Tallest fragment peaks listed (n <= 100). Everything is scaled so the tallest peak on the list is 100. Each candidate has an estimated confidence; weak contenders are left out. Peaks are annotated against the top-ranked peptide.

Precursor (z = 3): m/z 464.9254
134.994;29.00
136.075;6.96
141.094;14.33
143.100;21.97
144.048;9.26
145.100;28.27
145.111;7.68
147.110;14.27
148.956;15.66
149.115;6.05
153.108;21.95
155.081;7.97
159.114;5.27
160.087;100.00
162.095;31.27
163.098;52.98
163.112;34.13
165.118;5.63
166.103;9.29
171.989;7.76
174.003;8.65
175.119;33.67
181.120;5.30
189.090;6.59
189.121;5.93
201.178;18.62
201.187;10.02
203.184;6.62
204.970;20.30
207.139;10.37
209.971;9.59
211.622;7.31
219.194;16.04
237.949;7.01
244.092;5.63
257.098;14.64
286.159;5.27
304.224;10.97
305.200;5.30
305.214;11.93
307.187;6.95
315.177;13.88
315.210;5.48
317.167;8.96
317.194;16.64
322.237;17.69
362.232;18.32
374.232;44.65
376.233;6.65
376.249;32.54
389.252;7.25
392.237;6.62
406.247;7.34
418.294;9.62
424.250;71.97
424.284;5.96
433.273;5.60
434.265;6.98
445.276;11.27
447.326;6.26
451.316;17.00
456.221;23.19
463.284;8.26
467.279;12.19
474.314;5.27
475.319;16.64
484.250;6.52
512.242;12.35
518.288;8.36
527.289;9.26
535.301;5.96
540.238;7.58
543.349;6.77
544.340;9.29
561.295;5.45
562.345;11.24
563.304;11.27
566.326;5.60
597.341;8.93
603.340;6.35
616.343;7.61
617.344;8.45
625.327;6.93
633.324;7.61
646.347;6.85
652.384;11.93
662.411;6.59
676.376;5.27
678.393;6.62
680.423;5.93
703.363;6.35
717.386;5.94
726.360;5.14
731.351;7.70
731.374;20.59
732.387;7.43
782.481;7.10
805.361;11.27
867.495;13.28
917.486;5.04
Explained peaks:
175.119 → y1 +R
389.252 → y3 +IT
518.288 → y4 +E
633.324 → y5 +D
317.167 → y5²⁺
805.361 → y7 +GD
376.249 → b1 +(+304.21)-A
475.319 → b2 +V
447.326 → a2
305.214 → cleaved tag
Top hit: (+304.21)-AVLGDDEITR
Match probability: 0.90
Modifications: an iTRAQ 8-plex tag on the N-terminus
Chemical formula: C52[13C]7H101N16[15N]O21
Calculated monoisotopic mass: 1391.7563 Da
Explained intensity: 11%
Backbone bonds with an ion: 7 of 9
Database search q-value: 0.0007
Organism: Mus musculus
Neutral mass: 1391.754 Da
Residues the ladder does not order: G4-D5, I8-T9

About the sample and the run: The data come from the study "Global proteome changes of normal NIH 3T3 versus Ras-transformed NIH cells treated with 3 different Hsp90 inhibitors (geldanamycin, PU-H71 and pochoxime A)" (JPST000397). The sample analysed here came from Mus musculus. Cell pellets after 24 h inhibitor or DMSO treatment; tryptic digestion, iTRAQ 8-plex labelling, peptide fractionation, LC-MS/MS on TripleTOF 5600, quantification with ProteinPilot. Sample details: material: cultured fibroblast cells; time: 24 h treatment; medium: DMEM with 10% fetal bovine serum; mixed in run: normal NIH-3T3 and Ras-transformed NIH-3T3 cells treated with vehicle (DMSO), geldanamycin, PU-H71 or pochoxime A. Proteins were digested with trypsin. These spectra were measured on TripleTOF 5600.